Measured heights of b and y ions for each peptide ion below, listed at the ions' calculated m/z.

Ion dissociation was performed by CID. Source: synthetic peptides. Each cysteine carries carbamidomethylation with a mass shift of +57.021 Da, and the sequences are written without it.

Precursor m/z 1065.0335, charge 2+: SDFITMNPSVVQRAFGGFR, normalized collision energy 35
322.187 1 y2
350.135 1 b3
379.209 1 y3
436.230 1 y4
463.219 1 b4
519.286 1 y9++
564.266 2 b5
583.299 2 y5
654.336 3 y6
660.862 4 y12++
695.307 1 b6
717.884 2 y13++
738.369 1 b13++
783.404 2 y14++
809.350 1 b7
810.437 2 y7
833.928 1 y15++
847.422 1 b15++
904.443 3 b17++
906.403 2 b8
938.495 1 y8
964.004 100 y17++
977.978 3 b18++
993.435 2 b9
1021.517 7 y18++
1037.564 3 y9
1092.503 1 b10
1136.632 1 y10
1191.571 1 b11
1223.664 1 y11
1319.630 1 b12
1320.717 3 y12
1434.760 1 y13
1475.731 2 b13
1546.768 1 b14
1565.801 1 y14
1666.848 1 y15
1693.837 1 b15
1750.858 1 b16
1779.932 1 y16
1807.880 1 b17
1927.001 1 y17
1954.948 1 b18

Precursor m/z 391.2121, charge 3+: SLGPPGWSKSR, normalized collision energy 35
131.579 1 y2++
175.119 1 y1
195.627 1 y3++
201.123 12 b2
239.143 1 y4++
258.145 1 b3
262.151 1 y2
355.198 1 b4
360.693 1 y6++
390.246 1 y3
409.219 1 y7++
452.250 1 b5
455.743 1 b9++
457.746 5 y8++
477.278 1 y4
486.257 100 y9++
499.259 1 b10++
509.272 1 b6
542.799 1 y10++
663.357 1 y5
695.351 1 b7
720.379 1 y6
817.432 1 y7

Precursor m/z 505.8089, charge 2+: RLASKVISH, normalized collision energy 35
156.077 72 y1
228.134 1 y4++
243.109 48 y2
270.192 1 b2
292.182 1 y5++
328.216 2 b6++
335.698 1 y6++
341.230 2 b3
356.193 18 y3
371.216 18 y7++
384.758 15 b7++
427.758 52 y8++
428.262 52 b4
428.274 52 b8++
455.261 12 y4
556.357 13 b5
583.356 3 y5
655.425 31 b6
741.425 9 y7
768.509 100 b7
854.509 15 y8
855.541 79 b8

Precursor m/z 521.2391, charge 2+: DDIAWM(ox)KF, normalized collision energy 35
166.086 11 y1
231.061 4 b2
294.181 4 y2
314.152 1 y4++
344.145 17 b3
406.212 9 y6++
415.182 15 b4
438.700 8 b7++
441.217 10 y3
463.726 6 y7++
601.262 7 b5
627.296 34 y4
698.333 100 y5
748.297 6 b6
811.417 9 y6
876.392 13 b7
926.444 1 y7

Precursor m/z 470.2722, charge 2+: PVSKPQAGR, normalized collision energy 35
175.119 8 y1
197.128 16 b2
216.122 22 y4++
232.140 1 y2
264.648 1 y5++
284.160 10 b3
303.178 2 y3
319.187 1 b6++
372.212 28 y7++
383.216 3 b8++
412.255 21 b4
421.746 31 y8++
431.236 9 y4
509.308 4 b5
528.289 100 y5
637.367 2 b6
656.384 11 y6
708.404 2 b7
743.416 60 y7
765.425 5 b8
842.484 6 y8

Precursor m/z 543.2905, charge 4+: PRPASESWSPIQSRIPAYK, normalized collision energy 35
176.111 1 b3++
191.110 1 y3++
239.637 1 y4++
254.161 3 b2
255.145 2 b5++
319.666 7 b6++
351.214 1 b3
359.213 1 y9+++
363.182 16 b7++
374.229 1 y6++
381.213 2 y3
391.564 11 y10+++
420.575 13 y11+++
422.251 3 b4
456.222 31 b8++
478.266 5 y4
481.775 5 y8++
482.602 16 y12+++
499.738 35 b9++
511.612 16 y13+++
527.271 13 b14+++
548.265 1 b10++
554.626 1 y14+++
583.637 3 y15+++
586.843 78 y10++
591.350 2 y5
604.807 5 b11++
607.316 3 y16+++
630.359 100 y11++
638.326 14 b6
639.667 10 y17+++
668.836 5 b12++
675.350 23 b18+++
712.352 2 b13++
723.399 36 y12++
725.358 11 b7
747.451 1 y6
766.915 21 y13++
790.402 2 b14++
831.436 1 y14++
834.483 1 y7
846.944 1 b15++
874.952 1 y15++
895.471 1 b16++
910.471 1 y16++
911.437 2 b8
930.989 1 b17++
962.542 1 y8
998.469 1 b9
1012.521 1 b18++
1095.522 1 b10
1172.679 1 y10

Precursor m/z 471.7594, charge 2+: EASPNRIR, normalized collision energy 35
175.119 21 y1
201.087 6 b2
288.119 7 b3
288.203 7 y2
328.162 17 b6++
328.204 17 y5++
371.720 16 y6++
385.172 8 b4
407.238 100 y7++
444.304 18 y3
499.215 9 b5
558.347 8 y4
655.316 10 b6
655.400 10 y5
742.432 3 y6
768.400 31 b7
813.469 6 y7

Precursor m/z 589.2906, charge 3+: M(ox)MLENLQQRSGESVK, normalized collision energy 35
167.110 1 y3++
246.181 1 y2
260.142 1 y5++
279.083 8 b2
303.658 1 y6++
333.213 1 y3
381.709 1 y7++
392.167 10 b3
445.738 4 y8++
462.256 1 y4
509.767 9 y9++
519.277 1 y5
521.210 3 b4
566.309 8 y10++
580.781 7 b9++
606.309 1 y6
623.331 11 y11++
624.297 8 b10++
652.808 1 b11++
687.852 67 y12++
717.329 2 b12++
744.394 100 y13++
748.337 2 b6
762.410 1 y7
809.914 16 y14++
810.379 16 b14++
876.395 1 b7
890.469 1 y8
1004.454 1 b8
1018.528 1 y9
1160.555 1 b9
1245.655 1 y11
1247.587 1 b10

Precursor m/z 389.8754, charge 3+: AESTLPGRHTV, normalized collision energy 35
110.071 1 immonium H
118.086 1 y1
201.087 15 b2
219.134 1 y2
256.651 1 y4++
285.161 1 y5++
288.119 1 b3
333.688 3 y6++
356.193 6 y3
390.230 1 y7++
440.754 4 y8++
475.246 8 b9++
484.270 100 y9++
502.251 1 b5
512.294 1 y4
525.770 1 b10++
548.791 5 y10++
569.315 1 y5
599.304 1 b6
666.368 1 y6
779.452 1 y7